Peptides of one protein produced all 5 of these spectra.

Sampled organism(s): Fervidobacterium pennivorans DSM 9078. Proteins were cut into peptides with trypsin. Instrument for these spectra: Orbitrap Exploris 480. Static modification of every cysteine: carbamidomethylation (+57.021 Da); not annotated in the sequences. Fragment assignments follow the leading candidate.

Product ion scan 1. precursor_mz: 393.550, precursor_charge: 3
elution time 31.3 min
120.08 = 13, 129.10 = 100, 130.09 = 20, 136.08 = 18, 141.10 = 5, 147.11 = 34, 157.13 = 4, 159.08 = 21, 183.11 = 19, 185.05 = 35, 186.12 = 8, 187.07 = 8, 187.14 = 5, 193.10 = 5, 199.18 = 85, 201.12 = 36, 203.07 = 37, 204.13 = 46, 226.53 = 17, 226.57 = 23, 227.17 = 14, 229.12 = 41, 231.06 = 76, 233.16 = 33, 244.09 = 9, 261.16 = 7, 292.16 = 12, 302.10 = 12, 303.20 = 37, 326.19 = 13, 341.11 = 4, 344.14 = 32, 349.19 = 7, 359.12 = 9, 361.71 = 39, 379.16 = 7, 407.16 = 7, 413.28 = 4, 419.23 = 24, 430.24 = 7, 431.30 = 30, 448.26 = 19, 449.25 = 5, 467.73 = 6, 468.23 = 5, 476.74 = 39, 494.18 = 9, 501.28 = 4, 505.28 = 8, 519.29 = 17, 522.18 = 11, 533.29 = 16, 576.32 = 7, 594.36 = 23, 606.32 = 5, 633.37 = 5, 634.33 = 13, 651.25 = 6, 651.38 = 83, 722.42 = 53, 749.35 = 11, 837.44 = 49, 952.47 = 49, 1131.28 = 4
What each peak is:
147.11 y1 +K
204.13 y2 +G
303.20 y3 +V
431.30 y4 +K
594.36 y5 +Y
651.38 y6 +G
326.19 y6++
722.42 y7 +A
361.71 y7++
837.44 y8 +D
419.23 y8++
952.47 y9 +D
476.74 y9++
533.29 y10++ +L
227.17 b2 +IL
129.10 y1-H2O
130.09 y1-NH3
186.12 y2-H2O
413.28 y4-H2O
467.73 y9-H2O++
468.23 y9-NH3++
199.18 a2
159.08 int DA-CO
187.07 int DA
201.12 int LD-CO
203.07 int DD-CO
229.12 int LD
231.06 int DD
244.09 int DAG
292.16 int YK
302.10 int DDA
344.14 int LDD
349.19 int GYK
359.12 int DDAG
407.16 int DAGY
448.26 int GYKV
136.08 Y immonium
Best match: ILDDAGYKVGK 90%

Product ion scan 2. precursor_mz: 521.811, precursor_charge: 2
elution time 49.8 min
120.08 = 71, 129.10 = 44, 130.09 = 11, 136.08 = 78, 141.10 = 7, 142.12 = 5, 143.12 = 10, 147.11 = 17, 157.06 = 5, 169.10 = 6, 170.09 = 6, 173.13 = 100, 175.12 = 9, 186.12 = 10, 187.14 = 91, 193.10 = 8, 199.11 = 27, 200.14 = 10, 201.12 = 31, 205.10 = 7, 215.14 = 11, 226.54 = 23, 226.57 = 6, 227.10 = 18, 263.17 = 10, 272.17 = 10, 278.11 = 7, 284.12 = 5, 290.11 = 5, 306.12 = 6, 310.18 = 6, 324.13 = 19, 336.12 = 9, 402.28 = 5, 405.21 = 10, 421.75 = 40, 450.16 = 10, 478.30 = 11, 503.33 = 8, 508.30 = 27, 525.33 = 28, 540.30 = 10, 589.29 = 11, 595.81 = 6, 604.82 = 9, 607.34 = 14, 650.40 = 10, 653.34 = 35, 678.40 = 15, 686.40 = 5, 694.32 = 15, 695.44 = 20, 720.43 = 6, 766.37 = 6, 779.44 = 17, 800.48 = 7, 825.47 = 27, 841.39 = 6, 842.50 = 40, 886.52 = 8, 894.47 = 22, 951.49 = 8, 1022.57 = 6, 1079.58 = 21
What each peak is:
175.12 y1 +R
272.17 y2 +P
525.33 y4 +PR
263.17 y4++
695.44 y6 +GL
842.50 y7 +F
421.75 y7++
478.30 y8++ +I
201.12 b2 +SI
405.21 b4 +FG
508.30 y4-NH3
678.40 y6-NH3
825.47 y7-NH3
173.13 a2
120.08 F immonium
Best match: SIFGLPRPR 99%

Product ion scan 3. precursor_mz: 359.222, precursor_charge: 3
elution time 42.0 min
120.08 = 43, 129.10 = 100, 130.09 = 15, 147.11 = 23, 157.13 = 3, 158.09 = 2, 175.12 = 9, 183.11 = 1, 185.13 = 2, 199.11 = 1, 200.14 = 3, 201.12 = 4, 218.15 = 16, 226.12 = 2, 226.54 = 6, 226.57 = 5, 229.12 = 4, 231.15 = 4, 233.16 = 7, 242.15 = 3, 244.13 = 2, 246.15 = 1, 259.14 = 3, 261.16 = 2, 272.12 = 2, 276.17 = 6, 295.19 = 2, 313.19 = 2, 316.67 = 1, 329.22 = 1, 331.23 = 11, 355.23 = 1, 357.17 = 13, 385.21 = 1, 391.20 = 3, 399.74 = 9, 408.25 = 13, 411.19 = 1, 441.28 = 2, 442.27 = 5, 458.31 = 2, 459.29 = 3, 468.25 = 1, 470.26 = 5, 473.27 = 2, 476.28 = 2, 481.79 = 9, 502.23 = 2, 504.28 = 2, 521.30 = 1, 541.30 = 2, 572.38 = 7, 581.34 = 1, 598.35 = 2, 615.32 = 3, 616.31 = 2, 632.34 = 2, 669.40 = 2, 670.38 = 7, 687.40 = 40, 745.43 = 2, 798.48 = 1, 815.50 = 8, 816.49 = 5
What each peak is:
147.11 y1 +K
218.15 y2 +A
331.23 y3 +L
459.29 y4 +Q
572.38 y5 +L
687.40 y6 +D
815.50 y7 +K
408.25 y7++
481.79 y8++ +F
261.16 b2 +IF
504.28 b4 +KD
745.43 b6 +LQ
129.10 y1-H2O
130.09 y1-NH3
200.14 y2-H2O
201.12 y2-NH3
441.28 y4-H2O
442.27 y4-NH3
669.40 y6-H2O
670.38 y6-NH3
798.48 y7-NH3
399.74 y7-NH3++
473.27 y8-NH3++
244.13 b4-NH3++
233.16 a2
476.28 a4
157.13 int LA-CO
185.13 int LA
229.12 int DL
242.15 int LQ
276.17 int FK
313.19 int QLA
355.23 int LQL
357.17 int DLQ
391.20 int FKD
470.26 int DLQL
120.08 F immonium
Best match: IFKDLQLAK 99%

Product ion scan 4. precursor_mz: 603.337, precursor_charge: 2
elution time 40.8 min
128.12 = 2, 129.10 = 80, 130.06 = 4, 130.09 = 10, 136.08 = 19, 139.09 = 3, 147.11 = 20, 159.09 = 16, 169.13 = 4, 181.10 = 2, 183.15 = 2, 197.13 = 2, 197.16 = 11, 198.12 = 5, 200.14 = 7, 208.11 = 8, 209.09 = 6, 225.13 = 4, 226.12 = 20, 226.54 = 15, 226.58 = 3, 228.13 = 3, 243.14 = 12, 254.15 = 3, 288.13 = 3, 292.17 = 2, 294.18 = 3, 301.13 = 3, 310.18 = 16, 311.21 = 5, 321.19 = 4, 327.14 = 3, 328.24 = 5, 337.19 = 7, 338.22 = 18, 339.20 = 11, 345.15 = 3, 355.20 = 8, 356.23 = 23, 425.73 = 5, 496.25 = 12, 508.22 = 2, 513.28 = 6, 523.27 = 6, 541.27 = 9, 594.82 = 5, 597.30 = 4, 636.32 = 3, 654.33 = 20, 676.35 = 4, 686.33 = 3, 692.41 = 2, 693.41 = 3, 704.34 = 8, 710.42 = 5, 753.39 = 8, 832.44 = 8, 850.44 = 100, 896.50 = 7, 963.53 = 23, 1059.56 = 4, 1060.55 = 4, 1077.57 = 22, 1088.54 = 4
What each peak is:
147.11 y1 +K
310.18 y2 +Y
496.25 y3 +W
597.30 y4 +T
654.33 y5 +G
753.39 y6 +V
850.44 y7 +P
425.73 y7++
963.53 y8 +L
1077.57 y9 +N
243.14 b2 +KN
356.23 b3 +L
710.42 b7
896.50 b8 +W
1059.56 b9 +Y
129.10 y1-H2O
130.09 y1-NH3
292.17 y2-H2O
636.32 y5-H2O
832.44 y7-H2O
1060.55 y9-NH3
225.13 b2-H2O
226.12 b2-NH3
338.22 b3-H2O
339.20 b3-NH3
692.41 b7-H2O
328.24 a3
594.82 p-NH3++
169.13 int PV-CO
197.13 int PV
200.14 int NL-CO
228.13 int NL
254.15 int PVG
288.13 int TW
327.14 int GTW-H2O
345.15 int GTW
355.20 int PVGT
508.22 int GTWY
541.27 int PVGTW
704.34 int PVGTWY
136.08 Y immonium
159.09 W immonium
Best match: KNLPVGTWYK 99%

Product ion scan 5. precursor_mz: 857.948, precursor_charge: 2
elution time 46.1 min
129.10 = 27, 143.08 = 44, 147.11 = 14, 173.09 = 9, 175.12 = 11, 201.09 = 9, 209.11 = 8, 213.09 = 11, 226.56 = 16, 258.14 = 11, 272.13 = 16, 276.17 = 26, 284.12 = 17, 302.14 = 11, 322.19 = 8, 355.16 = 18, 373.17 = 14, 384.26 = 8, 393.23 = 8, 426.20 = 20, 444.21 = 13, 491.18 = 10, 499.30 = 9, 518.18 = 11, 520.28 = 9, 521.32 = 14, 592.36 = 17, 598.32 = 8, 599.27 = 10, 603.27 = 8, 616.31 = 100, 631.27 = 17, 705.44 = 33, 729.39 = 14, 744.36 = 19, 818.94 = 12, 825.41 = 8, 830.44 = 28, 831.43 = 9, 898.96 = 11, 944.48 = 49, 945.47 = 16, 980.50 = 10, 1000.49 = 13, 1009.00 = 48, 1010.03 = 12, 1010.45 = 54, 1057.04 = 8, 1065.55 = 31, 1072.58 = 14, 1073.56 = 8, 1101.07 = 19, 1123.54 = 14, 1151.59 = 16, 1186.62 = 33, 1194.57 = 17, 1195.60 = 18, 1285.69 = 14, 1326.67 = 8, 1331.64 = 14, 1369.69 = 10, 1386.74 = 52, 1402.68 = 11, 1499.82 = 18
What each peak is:
147.11 y1 +K
520.28 y4 +MLE
1010.45 y8
1123.54 y9 +I
1194.57 y10 +A
1331.64 y11 +H
1402.68 y12 +A
384.26 b4
521.32 b5 +H
592.36 b6 +A
705.44 b7 +I
1195.60 b11
598.32 b11++
1326.67 b12 +M
129.10 y1-H2O
258.14 y2-H2O
322.19 int IAH
393.23 int AIAH
491.18 int PYDD
Best match: KAIAHAIPYDDMLEK 99%
Probably mixed in: AAETALGYCHITVNKNTIPNETR, charge 3, m/z 858.43; its peaks: b2 143.08, y1 175.12, b3 272.13, y2 276.17, b4 373.17, b5 444.21, y5 616.31, y6 729.39, y7 830.44, y8 944.48, y9 1072.58, y10 1186.62, y11 1285.69, y12 1386.74, y13 1499.82

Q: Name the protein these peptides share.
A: ABC-type dipeptide transport system, periplasmic component (Ferpe_0409, H9UAK6).

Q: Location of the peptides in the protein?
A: SIFGLPRPR (219-227), KNLPVGTWYK (266-275), KAIAHAIPYDDMLEK (304-318), ILDDAGYKVGK (369-379), IFKDLQLAK (595-603).

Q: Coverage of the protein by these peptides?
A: Sequence coverage is 9% (54 of 604 residues).